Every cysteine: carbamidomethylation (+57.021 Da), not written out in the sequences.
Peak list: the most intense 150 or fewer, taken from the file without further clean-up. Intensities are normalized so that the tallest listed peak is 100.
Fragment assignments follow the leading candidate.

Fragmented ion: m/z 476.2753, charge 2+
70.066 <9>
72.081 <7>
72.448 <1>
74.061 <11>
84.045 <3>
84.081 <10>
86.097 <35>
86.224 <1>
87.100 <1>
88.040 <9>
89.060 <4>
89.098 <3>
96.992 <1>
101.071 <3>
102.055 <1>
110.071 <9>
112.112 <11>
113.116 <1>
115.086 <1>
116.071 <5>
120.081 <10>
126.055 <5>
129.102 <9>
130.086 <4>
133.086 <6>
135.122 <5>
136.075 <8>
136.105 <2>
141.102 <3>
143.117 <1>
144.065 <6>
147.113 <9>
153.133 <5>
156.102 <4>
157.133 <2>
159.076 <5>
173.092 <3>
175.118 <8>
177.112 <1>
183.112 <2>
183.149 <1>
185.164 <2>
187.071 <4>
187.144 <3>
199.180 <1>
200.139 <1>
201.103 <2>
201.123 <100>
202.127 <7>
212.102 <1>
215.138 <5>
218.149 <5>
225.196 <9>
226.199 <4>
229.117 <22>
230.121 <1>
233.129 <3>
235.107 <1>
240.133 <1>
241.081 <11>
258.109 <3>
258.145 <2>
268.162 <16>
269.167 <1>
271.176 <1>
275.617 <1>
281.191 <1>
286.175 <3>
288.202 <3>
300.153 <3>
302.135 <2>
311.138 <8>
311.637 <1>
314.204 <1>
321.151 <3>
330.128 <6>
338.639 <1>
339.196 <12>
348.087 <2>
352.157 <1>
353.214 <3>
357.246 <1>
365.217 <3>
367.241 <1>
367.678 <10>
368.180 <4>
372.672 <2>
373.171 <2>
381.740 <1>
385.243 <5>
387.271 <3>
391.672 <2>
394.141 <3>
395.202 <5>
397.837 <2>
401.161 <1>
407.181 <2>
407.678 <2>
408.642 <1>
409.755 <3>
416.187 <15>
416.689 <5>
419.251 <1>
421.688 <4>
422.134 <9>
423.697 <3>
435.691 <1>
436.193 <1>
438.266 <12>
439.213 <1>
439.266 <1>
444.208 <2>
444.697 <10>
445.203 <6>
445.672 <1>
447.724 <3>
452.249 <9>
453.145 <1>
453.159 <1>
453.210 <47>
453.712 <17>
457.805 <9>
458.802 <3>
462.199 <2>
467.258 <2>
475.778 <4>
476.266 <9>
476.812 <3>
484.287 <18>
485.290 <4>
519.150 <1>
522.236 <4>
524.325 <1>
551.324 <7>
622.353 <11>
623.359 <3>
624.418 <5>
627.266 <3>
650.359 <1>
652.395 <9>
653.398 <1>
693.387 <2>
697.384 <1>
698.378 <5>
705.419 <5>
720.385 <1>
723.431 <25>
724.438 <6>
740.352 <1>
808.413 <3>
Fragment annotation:
- y1, 153.133
- y2, 268.162
- y3, 339.196
- y4, 438.266
- y6, 652.395
- y7, 723.431
- b2, 229.117
- b3, 300.153
- y1-H2O, 135.122
- y1-NH3, 136.105
- y7-H2O, 705.419
- y7-H2O^2, 353.214
- y8-H2O^2, 409.755
- a1, 88.040
- a2, 201.123
- int IAT, 286.175
- int TIV, 314.204
- int ATIV, 385.243
- imm(V), 72.081
- imm(T), 74.061
- imm(L/I), 86.097
- imm(L/I) 13C, 87.100
- a2 13C, 202.127
- b2 13C, 230.121
- y2 13C, 269.167
- y4 13C, 439.266
- y6 13C, 653.398
- y7 13C, 724.438
Candidates, best first:
  DIATIVADK[Label:13C(6)] | 99%
Calculated mass: 950.5380 Da | Backbone bonds with an ion: 6 of 8 | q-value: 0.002 | Taxon: Mus musculus

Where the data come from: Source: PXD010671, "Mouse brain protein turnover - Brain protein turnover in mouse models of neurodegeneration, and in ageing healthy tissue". Biological source: Mus musculus. The sample: medium: heavy lysine (13C6-lysine) diet. Digested with trypsin. Mass spectrometer Q Exactive, fragmentation HCD.